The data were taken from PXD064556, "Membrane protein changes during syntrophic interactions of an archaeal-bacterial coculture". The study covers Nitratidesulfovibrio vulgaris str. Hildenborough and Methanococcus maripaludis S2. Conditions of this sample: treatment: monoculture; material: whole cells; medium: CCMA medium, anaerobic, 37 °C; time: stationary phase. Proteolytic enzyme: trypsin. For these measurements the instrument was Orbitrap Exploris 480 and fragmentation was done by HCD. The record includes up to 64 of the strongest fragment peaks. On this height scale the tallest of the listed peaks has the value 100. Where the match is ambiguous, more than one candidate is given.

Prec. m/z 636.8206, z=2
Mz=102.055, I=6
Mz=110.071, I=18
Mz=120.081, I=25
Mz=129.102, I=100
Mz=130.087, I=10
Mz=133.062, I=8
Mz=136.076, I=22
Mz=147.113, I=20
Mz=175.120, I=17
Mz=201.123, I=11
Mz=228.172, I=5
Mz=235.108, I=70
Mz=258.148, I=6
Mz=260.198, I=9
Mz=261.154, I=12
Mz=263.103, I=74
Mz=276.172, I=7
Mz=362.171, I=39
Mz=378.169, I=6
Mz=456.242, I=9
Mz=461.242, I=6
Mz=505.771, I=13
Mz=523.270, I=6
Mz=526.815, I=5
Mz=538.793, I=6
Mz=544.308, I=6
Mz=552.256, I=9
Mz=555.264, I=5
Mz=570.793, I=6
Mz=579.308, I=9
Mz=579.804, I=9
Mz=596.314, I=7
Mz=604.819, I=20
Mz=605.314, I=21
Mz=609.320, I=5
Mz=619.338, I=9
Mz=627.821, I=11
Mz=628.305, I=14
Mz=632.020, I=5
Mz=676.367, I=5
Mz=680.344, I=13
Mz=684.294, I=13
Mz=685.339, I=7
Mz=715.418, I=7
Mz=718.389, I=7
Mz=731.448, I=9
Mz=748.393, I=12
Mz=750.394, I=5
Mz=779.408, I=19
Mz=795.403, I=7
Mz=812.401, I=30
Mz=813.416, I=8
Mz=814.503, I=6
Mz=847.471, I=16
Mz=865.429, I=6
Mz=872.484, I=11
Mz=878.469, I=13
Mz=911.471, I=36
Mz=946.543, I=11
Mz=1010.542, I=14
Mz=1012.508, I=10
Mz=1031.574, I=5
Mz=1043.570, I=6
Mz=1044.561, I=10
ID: DFVVKEM[+15.9949]FKN
Match probability: 99%
Elemental formula: C58H89N13O17S
Calculated monoisotopic mass: 1271.6220 Da
Mass error: +3.6 ppm
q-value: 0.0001
Measured neutral mass: 1271.627 Da
Ions assigned: imm E 102.055; imm F 120.081; y1 133.062; int VK 228.172; a2 235.108; int KE 258.148; y2 261.154; b2 263.103; int FK 276.172; b3 362.171; y7++ 456.242; b4 461.242; y8++ 505.771; int KEM[+15.9949]F 552.256; y4 555.264; b9++ 570.793; y9++ 579.308; y9++ iso1 579.804; p-CH4SO++ 604.819; p-H2O++ 627.821; p-NH3++ 628.305; y5 684.294; b6 718.389; y6 812.401; y7-CH4SO 847.471; b7 865.429; y7 911.471; y8-CH4SO 946.543; y8 1010.542